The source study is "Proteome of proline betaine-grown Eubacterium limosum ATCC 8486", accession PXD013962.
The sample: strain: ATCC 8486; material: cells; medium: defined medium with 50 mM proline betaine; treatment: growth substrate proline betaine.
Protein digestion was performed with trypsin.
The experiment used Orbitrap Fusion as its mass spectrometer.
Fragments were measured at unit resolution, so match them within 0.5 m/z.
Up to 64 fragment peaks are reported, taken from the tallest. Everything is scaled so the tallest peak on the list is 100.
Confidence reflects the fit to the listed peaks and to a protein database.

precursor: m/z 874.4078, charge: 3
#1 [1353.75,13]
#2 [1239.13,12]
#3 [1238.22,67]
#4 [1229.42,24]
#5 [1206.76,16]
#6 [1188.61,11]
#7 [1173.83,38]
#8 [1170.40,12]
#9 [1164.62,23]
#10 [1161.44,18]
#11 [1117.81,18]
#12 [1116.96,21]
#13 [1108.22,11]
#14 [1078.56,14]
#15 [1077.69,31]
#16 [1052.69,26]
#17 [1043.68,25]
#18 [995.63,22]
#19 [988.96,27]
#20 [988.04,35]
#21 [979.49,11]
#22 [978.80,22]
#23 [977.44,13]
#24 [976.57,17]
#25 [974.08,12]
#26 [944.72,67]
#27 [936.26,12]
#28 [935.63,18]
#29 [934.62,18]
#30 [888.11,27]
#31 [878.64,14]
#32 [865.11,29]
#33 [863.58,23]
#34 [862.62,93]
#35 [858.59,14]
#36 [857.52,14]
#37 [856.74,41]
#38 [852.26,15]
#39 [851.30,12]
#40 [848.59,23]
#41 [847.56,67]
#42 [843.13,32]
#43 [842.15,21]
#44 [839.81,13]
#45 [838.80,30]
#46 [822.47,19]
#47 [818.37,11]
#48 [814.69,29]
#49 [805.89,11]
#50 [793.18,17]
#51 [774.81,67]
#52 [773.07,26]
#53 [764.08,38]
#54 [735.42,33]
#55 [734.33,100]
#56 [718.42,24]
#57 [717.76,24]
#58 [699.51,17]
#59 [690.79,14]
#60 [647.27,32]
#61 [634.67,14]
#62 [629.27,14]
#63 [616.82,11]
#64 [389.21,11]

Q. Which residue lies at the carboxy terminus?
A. Residue: lysine (K).

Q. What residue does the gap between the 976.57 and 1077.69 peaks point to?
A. Gap 101.12: threonine (T), residue mass 101.05.

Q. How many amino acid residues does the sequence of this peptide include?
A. Residue count: 22.

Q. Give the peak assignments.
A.
- y3, 389.21
- y5, 647.27
- b12-H2O++, 699.51
- y6, 734.33
- y6 isotope, 735.42
- b13-H2O++, 764.08
- b13++, 773.07
- b14-H2O++, 814.69
- y7, 847.56
- y7 isotope, 848.59
- b15++, 888.11
- b8-H2O, 934.62
- b16++, 944.72
- y8, 976.57
- y8 isotope, 977.44
- b17++, 988.04
- b18-H2O++, 1043.68
- y9, 1077.69
- y9 isotope, 1078.56
- b19-H2O++, 1108.22
- b10-NH3 or b20-H2O++, 1164.62
- b20++, 1173.83
- y10-H2O, 1188.61
- y10, 1206.76
- b21++, 1238.22
- y11, 1353.75

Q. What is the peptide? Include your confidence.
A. {"ELEEVTHNQTSFETELSEELEK": "very strong, 99%"}

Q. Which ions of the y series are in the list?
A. y3, y5, y6, y7, y8, y9, y10 and y11.

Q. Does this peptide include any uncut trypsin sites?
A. No site was missed.

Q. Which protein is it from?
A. AAA family ATPase (PTZ04_11280, A0ABT5UPH9), residues 512 to 533; the same sequence is also encoded elsewhere (other genes: 1).

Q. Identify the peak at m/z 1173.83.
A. At m/z 1173.83 the ion is b20++, which denotes the first 20 residues (ELEEVTHNQTSFETELSEEL), charge 2+.